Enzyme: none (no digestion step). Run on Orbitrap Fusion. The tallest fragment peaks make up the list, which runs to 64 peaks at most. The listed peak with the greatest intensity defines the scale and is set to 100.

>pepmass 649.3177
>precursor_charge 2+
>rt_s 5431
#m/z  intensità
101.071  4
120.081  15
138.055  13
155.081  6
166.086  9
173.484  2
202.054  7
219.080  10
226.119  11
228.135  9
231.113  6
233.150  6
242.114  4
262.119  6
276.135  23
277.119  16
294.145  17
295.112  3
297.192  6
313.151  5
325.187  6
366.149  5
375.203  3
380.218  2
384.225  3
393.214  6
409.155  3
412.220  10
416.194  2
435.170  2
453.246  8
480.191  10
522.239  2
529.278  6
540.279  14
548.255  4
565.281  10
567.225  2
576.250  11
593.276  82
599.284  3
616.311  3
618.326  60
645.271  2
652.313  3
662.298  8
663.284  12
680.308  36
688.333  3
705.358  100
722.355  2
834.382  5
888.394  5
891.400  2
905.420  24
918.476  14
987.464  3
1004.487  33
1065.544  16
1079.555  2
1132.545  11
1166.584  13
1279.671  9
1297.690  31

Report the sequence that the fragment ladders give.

The 2+ precursor ion, m/z 649.3177, has neutral mass 1296.621 Da.

The y series is read from the C-terminus and starts from water plus a proton (19.018):
y1 166.086: +147.068 = F
y2 294.145: +128.059 = Q
y3 393.214: +99.069 = V
y? 618.326: +225.112 = a gap that could be P + Q
y? 705.358: +87.032 = S
y? 1079.555: +374.197 = a stretch that the mass alone does not identify
From the end of the y ladder to the whole peptide (MH+): 218.07 = a gap that could be A + M(+15.99), or M + S

b ladder, read from the N-terminal end, beginning with a proton (1.007):
b2 219.080: +218.073 = a gap that could be A + M(+15.99), or M + S
b3 366.149: +147.069 = F
b4 480.191: +114.042 = N
b5 593.276: +113.085 = L/I
b6 680.308: +87.032 = S
b8 834.382: +154.074 = a gap that could be G + P
b9 905.420: +71.038 = A
b10 1004.487: +99.067 = V
b11 1132.545: +128.058 = Q
What is left from the last b ion to MH+ less water: 147.07 = F

Together the steps give (218.073 Da)FNLS(154.074 Da)AVQF, with each open stretch written as its mass. Mass does not tell L from I, so L stands for either.

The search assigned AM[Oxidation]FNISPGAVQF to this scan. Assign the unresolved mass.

Gap 218.073 -> AM[Oxidation] (218.073)
Gap 154.074 -> PG (154.074)
The peptide's calculated mass is 1296.617 Da.

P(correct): 0.99
Fragment annotation:
m/z 101.071: Imm-Q
m/z 120.081: Imm-F
m/z 155.081: b2-CH4SO+
m/z 166.086: y1+
m/z 219.080: b2+
m/z 226.119: internal-PGA
m/z 228.135: internal-NI
m/z 242.114: internal-SPG
m/z 262.119: internal-FN
m/z 276.135: y2-H2O+
m/z 277.119: y2-NH3+
m/z 294.145: y2+
m/z 295.112: internal-M[Oxidation]F
m/z 313.151: internal-SPGA
m/z 325.187: internal-PGAV
m/z 366.149: b3+
m/z 375.203: y3-H2O+
m/z 393.214: y3+
m/z 409.155: internal-M[Oxidation]FN
m/z 412.220: internal-NISP
m/z 416.194: b4-CH4SO+
m/z 453.246: internal-PGAVQ
m/z 480.191: b4+
m/z 522.239: internal-M[Oxidation]FNI
m/z 529.278: b5-CH4SO+
m/z 565.281: a5+
m/z 576.250: b5-NH3+
m/z 593.276: b5+
m/z 616.311: b6-CH4SO+
m/z 618.326: y6+
m/z 652.313: a6+
m/z 662.298: b6-H2O+
m/z 663.284: b6-NH3+
m/z 680.308: b6+
m/z 688.333: y7-NH3+
m/z 705.358: y7+
m/z 834.382: b8+
m/z 888.394: b9-NH3+
m/z 905.420: b9+
m/z 987.464: b10-NH3+
m/z 1004.487: b10+
m/z 1079.555: y10+
m/z 1132.545: b11+
Likely interfering peptide: KIFEM[Oxidation]GPVFTL [z=2] - y2+ 233.150, y3+ 380.218, b6+ 722.355, b8+ 918.476, b9+ 1065.544